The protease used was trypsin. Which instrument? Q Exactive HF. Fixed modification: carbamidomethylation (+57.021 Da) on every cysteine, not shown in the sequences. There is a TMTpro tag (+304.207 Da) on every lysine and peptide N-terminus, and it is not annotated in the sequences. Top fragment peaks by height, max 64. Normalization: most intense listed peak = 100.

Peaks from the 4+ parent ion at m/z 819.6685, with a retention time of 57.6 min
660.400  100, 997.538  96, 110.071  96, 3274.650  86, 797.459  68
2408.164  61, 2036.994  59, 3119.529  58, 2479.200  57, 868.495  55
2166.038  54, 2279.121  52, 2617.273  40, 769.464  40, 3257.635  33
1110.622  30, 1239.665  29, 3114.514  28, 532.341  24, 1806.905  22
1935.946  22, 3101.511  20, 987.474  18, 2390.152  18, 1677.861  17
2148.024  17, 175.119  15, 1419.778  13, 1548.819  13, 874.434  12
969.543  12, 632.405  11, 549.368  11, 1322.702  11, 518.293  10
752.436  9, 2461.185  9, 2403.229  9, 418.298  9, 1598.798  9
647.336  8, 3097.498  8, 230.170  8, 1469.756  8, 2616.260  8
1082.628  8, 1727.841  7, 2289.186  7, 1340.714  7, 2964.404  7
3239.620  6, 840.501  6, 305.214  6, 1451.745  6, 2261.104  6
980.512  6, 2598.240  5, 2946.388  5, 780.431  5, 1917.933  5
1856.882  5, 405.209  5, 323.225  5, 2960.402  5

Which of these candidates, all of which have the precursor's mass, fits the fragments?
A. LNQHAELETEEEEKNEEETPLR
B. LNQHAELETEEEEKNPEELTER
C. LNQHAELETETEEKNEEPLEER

LNQHAELETEEEEKNPEELTER (B).

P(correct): 0.99
Peak assignments: 660.40 b3, 997.54 b6, 110.07 imm. H, 797.46 b4, 2408.16 y17, 2036.99 y14, 2479.20 y18, 868.50 b5, 2166.04 y15, 2279.12 y16, 769.46 a4, 1110.62 b7, 1239.67 b8, 532.34 b2, 1806.91 y12, 1935.95 y13, 987.47 y8, 2390.15 y17-H2O, 1677.86 y11, 2148.02 y15-H2O, 175.12 y1, 1419.78 y9, 1548.82 y10, 969.54 a6, 632.41 a3, 1322.70 b9-H2O, 518.29 y4, 2461.19 y18-H2O, 2403.23 b15, 418.30 b1, 1598.80 b11, 647.34 y5, 1469.76 b10, 2616.26 y19, 1082.63 a7, 1727.84 b12, 2289.19 b14, 1340.71 b9, 840.50 a5, 305.21 intact tag, 1451.75 b10-H2O, 2261.10 y16-H2O, 980.51 b6-NH3, 2598.24 y19-H2O, 780.43 b4-NH3, 1917.93 y13-H2O, 1856.88 b13, 405.21 y3